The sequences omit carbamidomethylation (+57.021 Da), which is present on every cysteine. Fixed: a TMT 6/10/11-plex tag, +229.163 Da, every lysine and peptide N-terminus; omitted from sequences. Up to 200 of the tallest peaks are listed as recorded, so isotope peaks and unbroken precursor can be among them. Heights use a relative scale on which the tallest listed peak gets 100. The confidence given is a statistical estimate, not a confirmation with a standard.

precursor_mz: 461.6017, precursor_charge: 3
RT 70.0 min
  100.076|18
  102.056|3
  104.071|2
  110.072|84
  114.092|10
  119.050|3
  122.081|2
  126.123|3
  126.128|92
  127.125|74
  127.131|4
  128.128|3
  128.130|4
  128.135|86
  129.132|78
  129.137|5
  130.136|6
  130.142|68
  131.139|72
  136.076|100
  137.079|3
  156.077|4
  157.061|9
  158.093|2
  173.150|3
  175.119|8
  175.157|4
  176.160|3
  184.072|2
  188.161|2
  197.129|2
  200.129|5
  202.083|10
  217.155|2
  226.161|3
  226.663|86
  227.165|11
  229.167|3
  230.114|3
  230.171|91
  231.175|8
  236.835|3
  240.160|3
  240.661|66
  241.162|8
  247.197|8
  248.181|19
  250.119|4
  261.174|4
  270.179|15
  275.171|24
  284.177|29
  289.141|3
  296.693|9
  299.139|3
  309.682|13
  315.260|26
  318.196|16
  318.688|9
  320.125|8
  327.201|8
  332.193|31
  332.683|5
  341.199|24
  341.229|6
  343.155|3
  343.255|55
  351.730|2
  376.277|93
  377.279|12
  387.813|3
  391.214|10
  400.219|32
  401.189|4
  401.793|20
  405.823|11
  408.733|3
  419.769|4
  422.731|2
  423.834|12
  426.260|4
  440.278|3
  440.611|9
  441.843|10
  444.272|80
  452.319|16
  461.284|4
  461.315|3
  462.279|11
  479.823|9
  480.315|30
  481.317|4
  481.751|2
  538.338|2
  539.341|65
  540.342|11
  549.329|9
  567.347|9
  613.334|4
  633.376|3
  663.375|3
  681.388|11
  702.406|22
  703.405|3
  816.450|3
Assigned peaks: 110.072: immonium H; 126.123: tag reporter; 126.128: tag reporter; 127.125: tag reporter; 127.131: tag reporter; 128.128: tag reporter; 128.130: tag reporter; 128.135: tag reporter; 129.132: tag reporter; 129.137: tag reporter; 130.136: tag reporter; 130.142: tag reporter; 131.139: tag reporter; 136.076: immonium Y; 137.079: immonium Y iso1; 184.072: internal SN-H2O; 202.083: internal SN; 230.171: whole tag; 231.175: whole tag iso1; 240.661: b2++; 241.162: b2++ iso1; 275.171: b3-H2O++; 284.177: b3++; 315.260: a1+; 332.193: b4-H2O++; 332.683: b4-NH3++; 341.199: b4++; 343.255: b1+; 376.277: y1+; 377.279: y1+ iso1; 422.731: b5++; 452.319: a2+; 480.315: b2+; 481.317: b2+ iso1; 539.341: y2+; 540.342: y2+ iso1; 567.347: b3+; 663.375: b4-H2O+; 681.388: b4+; 702.406: y3+; 703.405: y3+ iso1; 816.450: y4+
Matches:
1) LHSNYYK (prob. 0.99)
Modifications: only the fixed ones
Formula: C59[13C]8H101N13[15N]2O16
Monoisotopic mass: 1381.7760 Da
Error: +5.3 ppm
Explained intensity: 70%
Bonds covered: 6 of 6
Protein: Ubiquinol-cytochrome c reductase complex assembly factor 2 (Uqcc2, Q9CQY6)
Position in protein: 63-69
Taxon: Mus musculus
Observed mass: 1381.783 Da
Order not fixed by the main ion series: none

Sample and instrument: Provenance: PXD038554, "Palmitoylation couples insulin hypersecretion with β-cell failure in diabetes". Taxon: Mus musculus. Sample details: material: pancreatic islets; extract: acyl-RAC palmitoylated protein enrichment. Proteins were proteolysed with trypsin. These spectra were measured on Q Exactive HF.